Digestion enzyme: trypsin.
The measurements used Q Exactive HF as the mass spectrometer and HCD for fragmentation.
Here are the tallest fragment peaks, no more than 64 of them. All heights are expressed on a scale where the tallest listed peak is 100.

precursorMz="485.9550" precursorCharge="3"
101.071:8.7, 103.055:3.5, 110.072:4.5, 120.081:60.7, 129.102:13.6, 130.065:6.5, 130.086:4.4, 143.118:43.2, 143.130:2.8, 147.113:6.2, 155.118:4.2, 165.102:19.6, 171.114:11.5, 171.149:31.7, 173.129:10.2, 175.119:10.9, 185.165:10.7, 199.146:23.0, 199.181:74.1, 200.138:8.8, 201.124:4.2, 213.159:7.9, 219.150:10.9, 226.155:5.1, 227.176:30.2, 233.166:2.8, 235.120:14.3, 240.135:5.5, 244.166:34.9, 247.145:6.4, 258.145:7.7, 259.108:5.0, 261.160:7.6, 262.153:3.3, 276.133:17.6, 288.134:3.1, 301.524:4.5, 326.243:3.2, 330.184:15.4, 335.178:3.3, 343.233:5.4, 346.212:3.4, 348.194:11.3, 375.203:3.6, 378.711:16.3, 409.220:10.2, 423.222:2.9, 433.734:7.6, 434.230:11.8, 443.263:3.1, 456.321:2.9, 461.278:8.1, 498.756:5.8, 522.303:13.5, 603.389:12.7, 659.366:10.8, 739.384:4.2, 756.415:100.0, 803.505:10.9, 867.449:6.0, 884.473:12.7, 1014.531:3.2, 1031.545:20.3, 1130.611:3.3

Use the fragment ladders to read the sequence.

The precursor m/z of 485.9550 at charge 3+ translates to a neutral mass of 1454.843 Da.

The y series goes from the C-terminus, and its starting value is water plus a proton (19.018):
y1 175.119: +156.101 = R
y2 262.153: +87.034 = S
y3 409.220: +147.067 = F
y4 522.303: +113.083 = L/I
y5 659.366: +137.063 = H
y6 756.415: +97.049 = P
y7 884.473: +128.058 = Q
y8 1031.545: +147.072 = F
y9 1130.611: +99.066 = V
Last y ion to whole peptide (MH+): 325.24 = an unresolved gap

b series, read from the N-terminus, starting from a proton (1.007):
b2 227.176: +226.169 = maybe L/I + L/I
b3 326.243: +99.067 = V

These singly charged ions give only part of the sequence: <226.169>VVFQPHLFSR. Each L may be isoleucine.

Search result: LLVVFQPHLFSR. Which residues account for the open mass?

Gap 226.169 -> LL (226.168)
Peptide mass: 1454.840 Da (calculated).

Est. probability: 98%
What each peak is: 175.119 -> y1+, 262.153 -> y2+, 409.220 -> y3+, 522.303 -> y4+, 659.366 -> y5+, 330.184 -> y5++, 756.415 -> y6+, 378.711 -> y6++, 884.473 -> y7+, 1031.545 -> y8+, 1130.611 -> y9+, 227.176 -> b2+, 326.243 -> b3+, 739.384 -> y6-NH3+, 867.449 -> y7-NH3+, 433.734 -> y7-H2O++, 434.230 -> y7-NH3++, 199.181 -> a2+, 171.149 -> int(VV-CO), 185.165 -> int(LV-CO), 199.146 -> int(VV), 213.159 -> int(LV), 219.150 -> int(VF-CO), 233.166 -> int(LF-CO), 235.120 -> int(PH), 247.145 -> int(VF), 261.160 -> int(LF), 276.133 -> int(FQ), 346.212 -> int(VVF), 348.194 -> int(LFS), 375.203 -> int(VFQ), 101.071 -> immonium Q, 110.072 -> immonium H, 120.081 -> immonium F